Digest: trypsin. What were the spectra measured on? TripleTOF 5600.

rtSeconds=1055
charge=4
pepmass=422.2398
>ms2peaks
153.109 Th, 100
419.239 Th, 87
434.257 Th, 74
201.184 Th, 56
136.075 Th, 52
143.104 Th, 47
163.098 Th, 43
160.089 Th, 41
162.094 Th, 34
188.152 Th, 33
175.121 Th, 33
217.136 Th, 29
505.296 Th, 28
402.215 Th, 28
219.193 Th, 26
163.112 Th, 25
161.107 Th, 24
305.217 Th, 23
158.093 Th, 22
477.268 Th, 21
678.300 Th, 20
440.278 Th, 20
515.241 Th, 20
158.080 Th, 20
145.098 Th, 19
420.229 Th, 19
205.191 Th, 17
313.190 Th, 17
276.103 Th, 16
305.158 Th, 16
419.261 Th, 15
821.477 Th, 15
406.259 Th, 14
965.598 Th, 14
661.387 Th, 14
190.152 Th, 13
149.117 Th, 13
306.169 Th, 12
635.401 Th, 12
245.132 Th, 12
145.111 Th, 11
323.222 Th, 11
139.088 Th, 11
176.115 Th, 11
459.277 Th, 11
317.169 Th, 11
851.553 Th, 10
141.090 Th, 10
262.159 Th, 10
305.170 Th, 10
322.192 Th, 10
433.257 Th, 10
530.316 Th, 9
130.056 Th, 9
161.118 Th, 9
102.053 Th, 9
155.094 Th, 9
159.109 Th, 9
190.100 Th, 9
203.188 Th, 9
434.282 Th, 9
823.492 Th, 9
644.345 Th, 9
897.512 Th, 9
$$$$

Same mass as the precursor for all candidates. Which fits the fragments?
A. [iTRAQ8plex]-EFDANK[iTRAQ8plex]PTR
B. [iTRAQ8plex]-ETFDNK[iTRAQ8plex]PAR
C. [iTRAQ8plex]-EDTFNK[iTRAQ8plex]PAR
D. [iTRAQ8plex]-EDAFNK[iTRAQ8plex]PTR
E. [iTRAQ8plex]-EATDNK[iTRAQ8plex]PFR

Which one? E, [iTRAQ8plex]-EATDNK[iTRAQ8plex]PFR. How many b and y ions does each candidate match? 2 for A, 2 for B, 2 for C, 2 for D and 7 for E.

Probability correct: 99%
Ions assigned: 419.239 is y3, 434.257 is b1, 175.121 is y1, 505.296 is b2, 402.215 is y3-17, 305.217 is whole tag, 158.093 is y1-17, 305.158 is y2-17, 406.259 is a1, 965.598 is y5, 851.553 is y4, 322.192 is y2